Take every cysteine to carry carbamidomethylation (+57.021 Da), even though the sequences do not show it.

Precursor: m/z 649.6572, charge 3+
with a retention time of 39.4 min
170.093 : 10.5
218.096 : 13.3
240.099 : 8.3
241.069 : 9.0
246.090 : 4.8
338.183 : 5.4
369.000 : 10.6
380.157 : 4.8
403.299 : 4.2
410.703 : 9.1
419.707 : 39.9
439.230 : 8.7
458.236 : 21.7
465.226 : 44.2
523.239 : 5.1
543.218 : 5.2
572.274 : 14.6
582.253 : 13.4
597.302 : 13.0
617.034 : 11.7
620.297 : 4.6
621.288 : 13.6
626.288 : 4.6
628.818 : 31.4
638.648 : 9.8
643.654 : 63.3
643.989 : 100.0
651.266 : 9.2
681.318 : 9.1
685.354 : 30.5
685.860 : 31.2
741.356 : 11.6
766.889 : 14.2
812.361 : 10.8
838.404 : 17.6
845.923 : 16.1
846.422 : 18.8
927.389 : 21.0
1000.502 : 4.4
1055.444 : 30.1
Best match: QQGTYLLVDPNEREER, fairly confident, 90%
Mods: none
Monoisotopic mass: 1945.9494 Da
Explained intensity: 54%
Bonds covered: 6 of 15
Protein match: Exosome complex component RRP45 (EXOSC9, Q06265)
Residues: 200-215
Species: Homo sapiens
Fragment matches: y7++ (465.226) | y9++ (572.274) | y10++ (628.818) | y11++ (685.354) | y12++ (766.889) | y14++ (845.923) | y10-NH3++ (620.297) | b2-NH3 (240.099) | b9-H2O (1000.502) | prec-H2O+++ (643.654) | prec-NH3+++ (643.989) | int. PNERE (626.288) | y11++ 13C (685.860) | y14++ 13C (846.422)

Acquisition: The sample is from Homo sapiens. Peptide fragmentation: HCD.